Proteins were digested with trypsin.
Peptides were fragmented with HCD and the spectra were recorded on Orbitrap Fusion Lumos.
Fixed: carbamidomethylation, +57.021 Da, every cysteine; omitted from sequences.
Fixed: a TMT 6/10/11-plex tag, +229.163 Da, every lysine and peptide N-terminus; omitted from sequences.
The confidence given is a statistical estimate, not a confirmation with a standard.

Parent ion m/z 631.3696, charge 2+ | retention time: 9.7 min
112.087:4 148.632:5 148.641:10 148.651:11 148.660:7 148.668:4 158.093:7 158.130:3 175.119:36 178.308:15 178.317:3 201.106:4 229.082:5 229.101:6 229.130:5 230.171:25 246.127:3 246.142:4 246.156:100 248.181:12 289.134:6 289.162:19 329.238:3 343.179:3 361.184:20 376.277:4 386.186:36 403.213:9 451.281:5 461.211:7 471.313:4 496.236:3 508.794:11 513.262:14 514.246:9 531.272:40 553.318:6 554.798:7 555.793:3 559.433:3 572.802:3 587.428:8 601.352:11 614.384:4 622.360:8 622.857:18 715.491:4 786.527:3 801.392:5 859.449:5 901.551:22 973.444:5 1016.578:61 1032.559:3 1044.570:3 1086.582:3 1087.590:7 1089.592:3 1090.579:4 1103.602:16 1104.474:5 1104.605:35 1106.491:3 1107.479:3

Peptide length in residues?
It contains 7 residues.

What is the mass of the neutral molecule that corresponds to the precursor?
Computed: 1260.725 Da. Method: (m/z − 1.00728) × 2.

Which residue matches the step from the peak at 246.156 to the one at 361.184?
Here the gap is 115.028, a match for aspartate (D) with its residue mass of 115.027.

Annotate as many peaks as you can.
175.119 -> y1 +R, 246.156 -> y2 +A, 361.184 -> y3 +D, 587.428 -> b1 +K, 715.491 -> b2 +Q, 786.527 -> b3 +A, 901.551 -> b4 +D, 451.281 -> b4²⁺, 1016.578 -> b5 +D, 508.794 -> b5²⁺, 158.093 -> y1-NH3, 229.130 -> y2-NH3, 559.433 -> a1, 622.360 -> prec-H2O²⁺, 622.857 -> prec-NH3²⁺, 112.087 -> imm(R-NH3), 230.171 -> intact tag

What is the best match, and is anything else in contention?
KQADDAR (confidence 0.99)

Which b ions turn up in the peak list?
b1, b2, b3, b4 and b5.

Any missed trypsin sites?
Missed cleavages: 1; C-terminal to K1.

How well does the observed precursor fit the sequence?
The m/z calculates to 631.3669, so the error is +4.3 ppm.